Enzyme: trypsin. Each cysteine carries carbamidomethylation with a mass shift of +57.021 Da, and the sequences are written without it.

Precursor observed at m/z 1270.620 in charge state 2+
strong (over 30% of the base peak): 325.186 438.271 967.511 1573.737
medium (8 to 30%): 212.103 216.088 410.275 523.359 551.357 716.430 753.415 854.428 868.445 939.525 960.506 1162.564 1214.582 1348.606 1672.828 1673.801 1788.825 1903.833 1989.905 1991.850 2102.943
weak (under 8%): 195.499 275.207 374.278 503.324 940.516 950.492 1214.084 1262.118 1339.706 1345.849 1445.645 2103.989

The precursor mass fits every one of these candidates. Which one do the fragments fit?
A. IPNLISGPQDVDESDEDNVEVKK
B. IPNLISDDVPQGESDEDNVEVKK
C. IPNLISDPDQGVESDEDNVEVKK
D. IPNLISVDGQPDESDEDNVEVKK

B, namely IPNLISDDVPQGESDEDNVEVKK. b and y ions matched to peaks: 12 for A, 18 for B, 13 for C and 12 for D.

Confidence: very high, 99%
Ion assignments: 212.103 (int PN), 275.207 (y2), 325.186 (b3), 374.278 (y3), 410.275 (a4), 438.271 (b4), 503.324 (y4), 523.359 (a5), 551.357 (b5), 716.430 (y6), 753.415 (b7), 868.445 (b8), 950.492 (b9-NH3), 960.506 (y8), 967.511 (b9), 1162.564 (y10), 1214.084 (y22 2+), 1214.582 (y22 2+ 13C), 1262.118 (precursor-NH3 2+), 1348.606 (y12), 1573.737 (y14), 1672.828 (y15), 1989.905 (y18), 2102.943 (y19)